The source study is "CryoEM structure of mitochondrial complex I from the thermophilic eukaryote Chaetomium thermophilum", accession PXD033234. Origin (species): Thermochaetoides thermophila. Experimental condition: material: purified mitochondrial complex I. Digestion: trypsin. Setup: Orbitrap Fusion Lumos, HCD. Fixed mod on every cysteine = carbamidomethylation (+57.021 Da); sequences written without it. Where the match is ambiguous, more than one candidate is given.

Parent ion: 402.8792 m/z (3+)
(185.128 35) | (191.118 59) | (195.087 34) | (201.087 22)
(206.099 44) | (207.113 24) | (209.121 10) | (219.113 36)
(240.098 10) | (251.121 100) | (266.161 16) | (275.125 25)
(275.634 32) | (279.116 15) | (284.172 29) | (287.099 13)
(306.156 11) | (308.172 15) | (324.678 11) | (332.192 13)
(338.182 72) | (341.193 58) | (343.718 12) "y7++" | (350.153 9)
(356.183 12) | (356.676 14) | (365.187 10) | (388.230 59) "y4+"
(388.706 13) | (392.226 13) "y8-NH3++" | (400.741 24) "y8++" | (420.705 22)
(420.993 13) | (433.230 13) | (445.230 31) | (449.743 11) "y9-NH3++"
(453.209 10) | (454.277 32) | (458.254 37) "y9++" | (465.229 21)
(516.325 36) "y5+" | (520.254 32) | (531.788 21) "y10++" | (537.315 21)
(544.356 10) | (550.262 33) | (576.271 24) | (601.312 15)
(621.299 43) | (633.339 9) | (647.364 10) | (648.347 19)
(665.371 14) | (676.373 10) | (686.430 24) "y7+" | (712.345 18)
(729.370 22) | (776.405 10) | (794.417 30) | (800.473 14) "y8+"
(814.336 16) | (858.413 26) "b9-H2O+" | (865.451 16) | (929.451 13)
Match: GSFDNGLKGGVR (near certain, 99%)
Molecular formula: C51H83N17O17
Precursor mass error: +0.4 ppm
Intensity explained: 18%
Bond coverage: 6 of 11
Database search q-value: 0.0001
Source protein: Succinate--CoA ligase [ADP-forming] subunit beta, mitochondrial (CTHT_0005390, G0RY46)
Species: Chaetomium thermophilum
Observed mass: 1205.616 Da
Probably co-isolated: HHGIMIGMGQK, 3+, precursor 403.54. Ions: b2+ at 275.13, y3+ at 332.19, b4+ at 445.23, y5+ at 520.25, b5+ at 576.27, y6+ at 633.34